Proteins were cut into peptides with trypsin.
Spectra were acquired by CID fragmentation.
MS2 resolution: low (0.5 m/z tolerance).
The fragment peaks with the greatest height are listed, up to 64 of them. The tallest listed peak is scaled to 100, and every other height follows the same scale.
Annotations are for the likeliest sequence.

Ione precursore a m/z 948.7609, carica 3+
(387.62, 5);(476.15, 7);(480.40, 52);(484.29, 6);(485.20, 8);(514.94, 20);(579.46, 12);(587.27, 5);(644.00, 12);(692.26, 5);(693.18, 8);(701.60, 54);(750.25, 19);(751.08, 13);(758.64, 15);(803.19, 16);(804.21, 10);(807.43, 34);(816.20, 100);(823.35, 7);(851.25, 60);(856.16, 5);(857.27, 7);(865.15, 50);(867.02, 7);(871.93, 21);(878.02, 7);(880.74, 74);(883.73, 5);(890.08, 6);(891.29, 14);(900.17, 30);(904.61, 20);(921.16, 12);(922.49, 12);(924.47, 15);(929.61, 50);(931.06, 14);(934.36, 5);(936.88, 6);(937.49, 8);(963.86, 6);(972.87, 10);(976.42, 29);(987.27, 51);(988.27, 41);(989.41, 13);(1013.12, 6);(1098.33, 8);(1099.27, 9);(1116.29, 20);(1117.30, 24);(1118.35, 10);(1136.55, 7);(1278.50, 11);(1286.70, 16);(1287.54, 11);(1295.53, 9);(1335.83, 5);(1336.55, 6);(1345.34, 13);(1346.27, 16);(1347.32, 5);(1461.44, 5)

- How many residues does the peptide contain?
  A total of 20 residues.

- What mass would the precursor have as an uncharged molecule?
  2843.261 Da = 3 × (m/z − 1.00728).

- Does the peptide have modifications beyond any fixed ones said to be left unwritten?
  Yes - a TMT 6/10/11-plex tag on the N-terminus, a TMT 6/10/11-plex tag on K1 and phosphorylation on S6.

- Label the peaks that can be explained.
  476.15: y3 | 480.40: b5(2+) | 514.94: b6-H3PO4(2+) | 579.46: b7-H3PO4(2+) | 587.27: b1 | 644.00: b8-H3PO4(2+) | 693.18: b8(2+) | 701.60: b9-H3PO4(2+) | 750.25: b9(2+) | 758.64: b10-H3PO4(2+) | 803.19: y6 | 804.21: y6+i | 807.43: b10(2+) | 816.20: b11-H3PO4(2+) | 865.15: b11(2+) | 880.74: b12-H3PO4(2+) | 890.08: y7 | 929.61: b12(2+) | 934.36: y15-H2O(2+) | 972.87: b14-H3PO4(2+) | 987.27: y8 | 988.27: y8+i | 1098.33: y9-H2O or a6 | 1099.27: y9-NH3 | 1116.29: y9 | 1278.50: b18(2+) | 1286.70: b19-H3PO4(2+) or b8-H3PO4 | 1335.83: b19(2+) | 1345.34: y11

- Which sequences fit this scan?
  1) [TMT6plex]-K[TMT6plex]VSADS[Phospho]EEDNDEPSPTEWDR | fairly confident

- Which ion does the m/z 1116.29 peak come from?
  mz=1116.29; ion=y9; description=the last 9 residues (EPSPTEWDR), charge 1+